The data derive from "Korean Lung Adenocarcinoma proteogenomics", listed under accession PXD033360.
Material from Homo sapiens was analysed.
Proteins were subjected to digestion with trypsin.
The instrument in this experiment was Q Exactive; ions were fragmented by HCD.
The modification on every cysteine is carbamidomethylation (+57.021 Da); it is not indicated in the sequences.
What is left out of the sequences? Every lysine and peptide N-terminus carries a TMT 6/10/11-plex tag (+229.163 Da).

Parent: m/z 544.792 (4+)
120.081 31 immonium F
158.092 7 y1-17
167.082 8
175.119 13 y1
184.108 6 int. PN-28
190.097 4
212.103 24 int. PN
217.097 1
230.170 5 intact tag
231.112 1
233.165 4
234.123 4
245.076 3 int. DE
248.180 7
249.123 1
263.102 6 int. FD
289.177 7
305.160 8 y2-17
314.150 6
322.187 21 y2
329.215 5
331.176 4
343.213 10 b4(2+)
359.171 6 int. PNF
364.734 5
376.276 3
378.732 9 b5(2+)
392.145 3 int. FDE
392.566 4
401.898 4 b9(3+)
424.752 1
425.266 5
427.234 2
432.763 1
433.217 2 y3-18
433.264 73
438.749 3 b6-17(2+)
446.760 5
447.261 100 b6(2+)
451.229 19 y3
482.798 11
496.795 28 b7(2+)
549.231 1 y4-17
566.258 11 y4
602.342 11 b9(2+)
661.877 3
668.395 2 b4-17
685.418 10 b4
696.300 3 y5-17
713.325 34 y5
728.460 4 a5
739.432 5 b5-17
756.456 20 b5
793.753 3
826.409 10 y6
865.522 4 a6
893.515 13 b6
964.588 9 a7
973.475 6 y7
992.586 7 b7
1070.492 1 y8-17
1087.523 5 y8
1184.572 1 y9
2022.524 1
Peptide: RVAEAHVPNFIFDEFR
Confidence in the match: 0.99
Modifications: only the fixed ones
Elemental formula: C98[13C]4H151N26[15N]O26
Explained intensity: 73%
Backbone bonds with an ion: 12 of 15
Organism: Homo sapiens